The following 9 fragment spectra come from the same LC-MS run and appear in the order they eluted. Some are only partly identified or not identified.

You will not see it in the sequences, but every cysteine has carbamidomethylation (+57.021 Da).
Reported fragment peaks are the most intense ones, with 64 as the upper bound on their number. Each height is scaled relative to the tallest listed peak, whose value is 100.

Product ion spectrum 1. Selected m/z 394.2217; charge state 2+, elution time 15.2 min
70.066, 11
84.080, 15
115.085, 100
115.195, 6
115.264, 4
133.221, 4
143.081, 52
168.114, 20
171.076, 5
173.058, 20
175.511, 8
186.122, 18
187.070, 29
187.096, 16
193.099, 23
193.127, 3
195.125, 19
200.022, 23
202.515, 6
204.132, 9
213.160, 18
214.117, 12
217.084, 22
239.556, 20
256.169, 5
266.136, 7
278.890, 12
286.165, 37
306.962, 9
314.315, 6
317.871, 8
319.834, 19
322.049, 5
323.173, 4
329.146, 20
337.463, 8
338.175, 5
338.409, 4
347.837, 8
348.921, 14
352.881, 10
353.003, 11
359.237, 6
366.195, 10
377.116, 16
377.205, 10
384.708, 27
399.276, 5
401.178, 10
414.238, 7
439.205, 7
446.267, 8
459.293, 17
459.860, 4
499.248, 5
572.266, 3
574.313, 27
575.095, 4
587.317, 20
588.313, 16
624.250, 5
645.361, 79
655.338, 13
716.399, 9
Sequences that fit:
  AAADAALGK, 0.98
Intensity explained: 37%
Annotation:
y2 204.132
y5 459.293
y6 574.313
y7 645.361
y8 716.399
b2 143.081
b3 214.117
b4 329.146
a2 115.085
a3 186.122
imm. K-NH3 84.080

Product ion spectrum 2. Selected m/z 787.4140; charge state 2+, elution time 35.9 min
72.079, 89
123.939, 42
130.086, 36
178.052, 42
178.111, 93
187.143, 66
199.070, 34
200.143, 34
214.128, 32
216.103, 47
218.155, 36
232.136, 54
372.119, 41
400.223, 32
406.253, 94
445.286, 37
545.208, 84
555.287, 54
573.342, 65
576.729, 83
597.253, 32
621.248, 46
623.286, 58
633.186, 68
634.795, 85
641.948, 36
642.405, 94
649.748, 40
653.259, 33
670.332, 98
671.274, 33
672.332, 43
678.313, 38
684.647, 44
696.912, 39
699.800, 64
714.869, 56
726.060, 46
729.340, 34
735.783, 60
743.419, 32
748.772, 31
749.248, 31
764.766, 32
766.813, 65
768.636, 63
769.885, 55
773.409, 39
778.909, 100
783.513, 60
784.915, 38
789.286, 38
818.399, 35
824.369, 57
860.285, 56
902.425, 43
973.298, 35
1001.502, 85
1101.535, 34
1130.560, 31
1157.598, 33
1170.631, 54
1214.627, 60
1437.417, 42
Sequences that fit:
  GREISEETVQINAK, 0.90
Intensity explained: 23%
Annotation:
y2 218.155
y4 445.286
y5 573.342
b2 214.128
b6 672.332
b8 902.425
b9 1001.502
y1-NH3 130.086
y10-NH3 1101.535
y11-NH3 1214.627
b12-NH3²⁺ 670.332
precursor-NH3²⁺ 778.909
imm. V 72.079

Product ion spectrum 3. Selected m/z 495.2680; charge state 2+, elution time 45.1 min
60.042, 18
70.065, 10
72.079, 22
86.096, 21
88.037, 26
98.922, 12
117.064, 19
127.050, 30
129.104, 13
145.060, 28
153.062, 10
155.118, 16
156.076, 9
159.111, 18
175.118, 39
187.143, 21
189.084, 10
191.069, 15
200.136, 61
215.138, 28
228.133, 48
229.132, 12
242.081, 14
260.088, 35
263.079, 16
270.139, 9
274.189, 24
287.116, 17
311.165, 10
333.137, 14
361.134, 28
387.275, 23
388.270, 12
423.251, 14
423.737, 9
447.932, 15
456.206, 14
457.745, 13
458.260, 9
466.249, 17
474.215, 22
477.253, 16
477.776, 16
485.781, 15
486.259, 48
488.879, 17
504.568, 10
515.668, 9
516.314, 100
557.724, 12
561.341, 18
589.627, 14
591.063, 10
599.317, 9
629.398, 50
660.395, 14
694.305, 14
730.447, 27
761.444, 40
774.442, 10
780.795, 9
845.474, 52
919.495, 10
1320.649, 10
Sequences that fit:
  GSDTLELVR, 0.99
Intensity explained: 49%
Annotation:
y1 175.118
y2 274.189
y3 387.275
y4 516.314
y5 629.398
y6 730.447
y7 845.474
b2 145.060
b3 260.088
b4 361.134
b5 474.215
y8-H2O²⁺ 457.745
b2-H2O 127.050
b3-H2O 242.081
b5-H2O 456.206
a2 117.064
precursor-H2O²⁺ 486.259
internal-TL-CO 187.143
internal-TL 215.138
imm. V 72.079
imm. L/I 86.096

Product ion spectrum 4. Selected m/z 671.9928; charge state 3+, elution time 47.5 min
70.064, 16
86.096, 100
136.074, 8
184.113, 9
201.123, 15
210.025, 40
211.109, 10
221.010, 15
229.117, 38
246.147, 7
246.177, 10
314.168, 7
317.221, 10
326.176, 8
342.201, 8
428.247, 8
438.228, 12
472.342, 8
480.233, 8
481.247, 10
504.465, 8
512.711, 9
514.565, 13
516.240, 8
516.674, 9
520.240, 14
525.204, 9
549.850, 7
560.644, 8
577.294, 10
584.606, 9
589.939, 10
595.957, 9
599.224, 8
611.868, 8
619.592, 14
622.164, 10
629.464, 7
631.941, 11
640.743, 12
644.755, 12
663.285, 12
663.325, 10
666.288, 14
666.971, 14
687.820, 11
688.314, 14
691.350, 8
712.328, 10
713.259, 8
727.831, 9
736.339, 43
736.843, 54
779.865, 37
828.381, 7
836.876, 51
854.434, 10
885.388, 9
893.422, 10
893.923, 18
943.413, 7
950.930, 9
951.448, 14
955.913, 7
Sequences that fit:
  LDLNSPVEDDEVQDNRR, 0.90
Intensity explained: 44%
Annotation:
y8²⁺ 516.240
y11²⁺ 687.820
y12²⁺ 736.339
y14²⁺ 836.876
y15²⁺ 893.422
y16²⁺ 950.930
b2 229.117
b3 342.201
y12-NH3²⁺ 727.831
b2-H2O 211.109
b4-H2O 438.228
a2 201.123
imm. P 70.064
imm. L/I 86.096
y12²⁺ isotope 736.843
y15²⁺ isotope 893.923

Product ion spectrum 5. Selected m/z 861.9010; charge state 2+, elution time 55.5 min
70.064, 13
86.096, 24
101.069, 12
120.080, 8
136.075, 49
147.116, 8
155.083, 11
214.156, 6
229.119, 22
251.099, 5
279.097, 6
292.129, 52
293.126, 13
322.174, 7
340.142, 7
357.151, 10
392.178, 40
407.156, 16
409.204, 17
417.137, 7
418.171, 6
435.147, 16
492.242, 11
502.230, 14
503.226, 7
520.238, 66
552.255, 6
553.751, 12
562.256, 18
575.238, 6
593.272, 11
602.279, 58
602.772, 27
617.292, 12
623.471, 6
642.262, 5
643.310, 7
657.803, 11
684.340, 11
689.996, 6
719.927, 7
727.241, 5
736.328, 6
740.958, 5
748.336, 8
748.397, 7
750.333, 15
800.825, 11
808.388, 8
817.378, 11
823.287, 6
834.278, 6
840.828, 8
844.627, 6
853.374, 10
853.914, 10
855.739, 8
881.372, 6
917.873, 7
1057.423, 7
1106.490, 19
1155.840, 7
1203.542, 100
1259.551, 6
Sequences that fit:
  IDYQPPGAMGAASAMDK, 0.90
Intensity explained: 63%
Annotation:
y8 750.333
y9 881.372
y12 1106.490
y12²⁺ 553.751
y13 1203.542
y13²⁺ 602.279
b2 229.119
b3 392.178
b4 520.238
b5 617.292
b13 1259.551
y13-H2O²⁺ 593.272
y14-NH3²⁺ 657.803
b4-H2O 502.230
a4 492.242
precursor-NH3²⁺ 853.374
internal-DY-CO 251.099
internal-DY 279.097
internal-YQ 292.129
internal-DYQ 407.156
imm. P 70.064
imm. L/I 86.096
imm. Q 101.069
imm. Y 136.075

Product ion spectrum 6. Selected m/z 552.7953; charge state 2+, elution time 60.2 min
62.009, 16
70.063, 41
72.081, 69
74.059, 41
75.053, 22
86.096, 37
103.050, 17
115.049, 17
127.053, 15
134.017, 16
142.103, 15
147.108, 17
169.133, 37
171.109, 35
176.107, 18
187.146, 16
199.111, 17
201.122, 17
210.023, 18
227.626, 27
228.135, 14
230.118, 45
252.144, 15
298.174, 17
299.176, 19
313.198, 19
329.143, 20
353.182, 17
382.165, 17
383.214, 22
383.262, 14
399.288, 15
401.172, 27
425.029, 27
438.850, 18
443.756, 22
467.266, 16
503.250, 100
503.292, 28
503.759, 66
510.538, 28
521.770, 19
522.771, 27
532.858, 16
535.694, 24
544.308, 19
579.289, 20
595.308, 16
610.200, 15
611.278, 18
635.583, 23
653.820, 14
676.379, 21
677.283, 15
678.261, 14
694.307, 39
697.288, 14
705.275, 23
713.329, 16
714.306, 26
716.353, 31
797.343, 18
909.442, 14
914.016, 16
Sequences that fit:
  VPTLDAFADR, 0.90
Intensity explained: 27%
Annotation:
y5 579.289
y6 694.307
y9²⁺ 503.250
b3 298.174
y6-NH3 677.283
a2 169.133
imm. P 70.063
imm. V 72.081
imm. T 74.059
imm. L/I 86.096

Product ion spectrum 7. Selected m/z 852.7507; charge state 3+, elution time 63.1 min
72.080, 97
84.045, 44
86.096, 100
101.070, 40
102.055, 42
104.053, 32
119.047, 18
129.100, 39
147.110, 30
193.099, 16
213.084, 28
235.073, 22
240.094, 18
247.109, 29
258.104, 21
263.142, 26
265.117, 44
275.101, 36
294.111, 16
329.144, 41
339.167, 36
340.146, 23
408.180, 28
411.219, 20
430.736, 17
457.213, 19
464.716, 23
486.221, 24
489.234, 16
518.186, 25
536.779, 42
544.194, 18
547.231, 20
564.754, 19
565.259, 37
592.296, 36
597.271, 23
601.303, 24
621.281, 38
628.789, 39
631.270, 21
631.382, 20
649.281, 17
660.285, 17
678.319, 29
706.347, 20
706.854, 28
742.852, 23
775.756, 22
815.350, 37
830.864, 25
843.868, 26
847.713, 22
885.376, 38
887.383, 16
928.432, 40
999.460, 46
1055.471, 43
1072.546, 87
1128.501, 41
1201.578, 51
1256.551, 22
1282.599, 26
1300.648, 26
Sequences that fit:
  AREEVDDIAEQVEPDDEDLLKK, 0.90
Intensity explained: 60%
Annotation:
y1 147.110
y7²⁺ 430.736
y9 1072.546
y9²⁺ 536.779
y10 1201.578
y10²⁺ 601.303
y11 1300.648
b4 486.221
b7 815.350
b7²⁺ 408.180
b8 928.432
b8²⁺ 464.716
b9 999.460
b10 1128.501
b10²⁺ 564.754
b11 1256.551
b11²⁺ 628.789
b12²⁺ 678.319
b13²⁺ 742.852
y1-H2O 129.100
y10-H2O²⁺ 592.296
y12-NH3²⁺ 706.347
internal-PD 213.084
internal-EQ-H2O 240.094
internal-EQ 258.104
internal-AEQ 329.144
imm. V 72.080
imm. E-H2O 84.045
imm. L/I 86.096
imm. Q 101.070
imm. E 102.055
y12-NH3²⁺ isotope 706.854

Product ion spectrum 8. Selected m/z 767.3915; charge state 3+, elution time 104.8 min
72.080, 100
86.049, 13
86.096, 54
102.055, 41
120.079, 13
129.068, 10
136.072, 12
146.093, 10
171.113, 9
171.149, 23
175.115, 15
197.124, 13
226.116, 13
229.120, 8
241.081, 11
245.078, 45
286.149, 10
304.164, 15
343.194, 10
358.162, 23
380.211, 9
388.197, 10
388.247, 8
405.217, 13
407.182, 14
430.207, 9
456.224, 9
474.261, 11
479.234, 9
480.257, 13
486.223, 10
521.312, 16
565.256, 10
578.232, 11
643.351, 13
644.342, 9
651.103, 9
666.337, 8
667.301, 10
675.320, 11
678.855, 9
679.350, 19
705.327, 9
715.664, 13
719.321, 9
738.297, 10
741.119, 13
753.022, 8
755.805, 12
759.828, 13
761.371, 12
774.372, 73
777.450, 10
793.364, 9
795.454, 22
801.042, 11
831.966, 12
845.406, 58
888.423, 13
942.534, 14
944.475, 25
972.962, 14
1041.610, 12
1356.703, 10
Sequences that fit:
  VVGPDLTIFVDEAVAGQDAVER, 0.90
Intensity explained: 52%
Annotation:
y2 304.164
y4 474.261
y7 774.372
y8 845.406
y9 944.475
b8 795.454
b9 942.534
b10 1041.610
b13 1356.703
y2-H2O 286.149
y4-NH3²⁺ 229.120
b8-H2O 777.450
a2 171.149
internal-AV 171.113
internal-DE 245.078
imm. V 72.080
imm. L/I 86.096
imm. E 102.055
imm. F 120.079

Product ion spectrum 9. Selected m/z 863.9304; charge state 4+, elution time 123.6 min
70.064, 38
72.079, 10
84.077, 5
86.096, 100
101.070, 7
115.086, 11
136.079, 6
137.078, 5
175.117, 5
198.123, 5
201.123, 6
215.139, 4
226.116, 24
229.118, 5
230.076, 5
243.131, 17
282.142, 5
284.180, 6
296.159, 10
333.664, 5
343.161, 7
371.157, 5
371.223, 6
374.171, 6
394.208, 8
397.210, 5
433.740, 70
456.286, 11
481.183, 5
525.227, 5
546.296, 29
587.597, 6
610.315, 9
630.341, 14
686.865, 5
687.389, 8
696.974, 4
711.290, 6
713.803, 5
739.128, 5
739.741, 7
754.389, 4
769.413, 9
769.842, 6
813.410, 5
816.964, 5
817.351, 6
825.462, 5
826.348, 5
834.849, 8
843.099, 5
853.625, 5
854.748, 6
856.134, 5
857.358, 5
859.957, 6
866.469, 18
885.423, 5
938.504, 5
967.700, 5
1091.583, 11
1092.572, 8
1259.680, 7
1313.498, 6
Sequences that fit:
  SDNTSWYDDDILLEALNDLPAPQPPTDAPLR, 0.60
Annotation:
y1 175.117
y4 456.286
y7 769.413
y8 866.469
y8²⁺ 433.740
y10 1091.583
y10²⁺ 546.296
y12 1259.680
y12²⁺ 630.341
internal-PQ-CO 198.123
internal-DI-CO 201.123
internal-PQ 226.116
internal-DI 229.118
internal-DN 230.076
internal-PPT 296.159
internal-LND 343.161
internal-PAPQ 394.208
internal-DLPA 397.210
imm. P 70.064
imm. L/I 86.096
imm. Q 101.070

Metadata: The sample was obtained from Haloferax mediterranei ATCC 33500. The sample: strain: R-4 (ATCC 33500); material: membrane fraction (detergent micelles); genotype: wild type; treatment: anaerobic with 50 mM nitrate (denitrifying); time: 6 days anaerobic incubation; medium: 20% salt water with 0.5% yeast extract; extract: Triton X-100 solubilised membrane proteins; method: reversed-phase peptide LC, positive ESI QTOF, Auto MS/MS. The digest was prepared with trypsin. For these spectra the fragmentation method was CID.